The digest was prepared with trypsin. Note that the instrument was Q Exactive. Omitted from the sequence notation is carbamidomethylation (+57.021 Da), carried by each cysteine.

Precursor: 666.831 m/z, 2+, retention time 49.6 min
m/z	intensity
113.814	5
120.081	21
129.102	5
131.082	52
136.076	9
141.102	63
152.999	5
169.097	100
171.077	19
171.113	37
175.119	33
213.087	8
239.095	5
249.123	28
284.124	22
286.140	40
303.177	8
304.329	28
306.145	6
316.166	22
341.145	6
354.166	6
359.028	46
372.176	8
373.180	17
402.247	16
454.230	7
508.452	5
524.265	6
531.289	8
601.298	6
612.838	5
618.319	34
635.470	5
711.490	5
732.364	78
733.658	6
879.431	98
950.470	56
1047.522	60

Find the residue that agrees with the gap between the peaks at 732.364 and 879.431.
Gap of 147.067 observed, consistent with residue mass 147.068 for phenylalanine (F).

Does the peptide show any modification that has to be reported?
No reportable modification.

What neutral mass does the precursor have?
1331.647 Da. Working: subtract the proton mass 1.00728 from the m/z, then multiply by 2.

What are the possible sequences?
LGDPAFNSEVQR (almost certain)

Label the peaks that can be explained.
175.119 y1+, 303.177 y2+, 402.247 y3+, 531.289 y4+, 618.319 y5+, 732.364 y6+, 879.431 y7+, 950.470 y8+, 1047.522 y9+, 524.265 y9++, 171.113 b2+, 286.140 b3+, 454.230 b5+, 601.298 b6+, 141.102 internal-PA-CO, 169.097 internal-PA, 213.087 internal-DP, 284.124 internal-DPA, 316.166 internal-PAF, 341.145 internal-GDPA, 120.081 immonium F